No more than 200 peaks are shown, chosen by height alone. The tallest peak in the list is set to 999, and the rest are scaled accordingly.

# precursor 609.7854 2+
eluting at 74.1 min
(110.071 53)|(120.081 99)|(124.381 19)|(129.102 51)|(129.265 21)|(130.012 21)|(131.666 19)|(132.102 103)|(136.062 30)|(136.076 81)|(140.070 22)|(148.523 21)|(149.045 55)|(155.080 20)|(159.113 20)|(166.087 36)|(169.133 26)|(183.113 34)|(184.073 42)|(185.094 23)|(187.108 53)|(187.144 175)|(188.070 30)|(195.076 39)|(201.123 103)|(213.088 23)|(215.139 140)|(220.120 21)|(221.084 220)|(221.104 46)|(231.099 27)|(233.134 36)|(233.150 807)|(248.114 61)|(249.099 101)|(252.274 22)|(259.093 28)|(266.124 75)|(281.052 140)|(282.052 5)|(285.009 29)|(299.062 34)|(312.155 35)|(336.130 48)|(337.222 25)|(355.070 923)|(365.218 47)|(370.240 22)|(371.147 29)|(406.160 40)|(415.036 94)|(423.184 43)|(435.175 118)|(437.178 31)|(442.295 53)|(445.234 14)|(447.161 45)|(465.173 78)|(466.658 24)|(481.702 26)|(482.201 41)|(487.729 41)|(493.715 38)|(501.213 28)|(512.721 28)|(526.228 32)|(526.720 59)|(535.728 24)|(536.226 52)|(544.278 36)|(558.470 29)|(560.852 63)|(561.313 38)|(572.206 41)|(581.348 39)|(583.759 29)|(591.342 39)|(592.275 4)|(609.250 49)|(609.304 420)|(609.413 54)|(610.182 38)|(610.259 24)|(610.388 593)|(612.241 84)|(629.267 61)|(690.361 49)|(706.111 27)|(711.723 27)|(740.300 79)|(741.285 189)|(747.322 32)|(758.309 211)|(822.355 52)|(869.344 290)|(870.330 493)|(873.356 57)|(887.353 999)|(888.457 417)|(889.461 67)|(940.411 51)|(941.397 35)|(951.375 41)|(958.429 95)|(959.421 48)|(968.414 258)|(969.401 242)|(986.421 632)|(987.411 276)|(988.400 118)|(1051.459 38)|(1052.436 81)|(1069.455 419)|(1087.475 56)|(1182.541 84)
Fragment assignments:
mz,ion
132.102,y1 +I
233.150,y2 +T
266.124,b2 +QH
482.201,b4 +SE
629.267,b5 +F
758.309,b6 +E
887.353,b7 +E
986.421,b8 +V
493.715,b8++
1087.475,b9 +T
215.139,y2-H2O
248.114,b2-H2O
249.099,b2-NH3
336.130,b3-NH3
465.173,b4-NH3
612.241,b5-NH3
740.300,b6-H2O
741.285,b6-NH3
371.147,b6-NH3++
869.344,b7-H2O
870.330,b7-NH3
435.175,b7-H2O++
968.414,b8-H2O
969.401,b8-NH3
1069.455,b9-H2O
535.728,b9-NH3++
958.429,a8
183.113,int VT-H2O
201.123,int VT
231.099,int EE-CO
259.093,int EE
406.160,int EFE
110.071,H immonium
120.081,F immonium
Best hit: QHSEFEEVTI, 0.99
Chemical formula: C53H79N13O20; Calculated mass: 1217.5564 Da; Error: -0.2 ppm; Share of listed intensity explained: 51%; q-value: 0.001; Protein match: Zinc finger MIZ domain-containing protein 1 (ZMIZ1, Q9ULJ6); Residues: 807-816

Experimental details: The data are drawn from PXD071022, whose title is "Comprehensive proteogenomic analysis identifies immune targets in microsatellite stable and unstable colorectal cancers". Derived from Homo sapiens. The sample: material: primary tumor tissue (colon); clinical group: colorectal adenocarcinoma; extract: HLA class I peptides (W6/32 immunoprecipitation). Was there a digestion step? No, the peptides were measured without protease treatment. Acquisition was done on Orbitrap Ascend.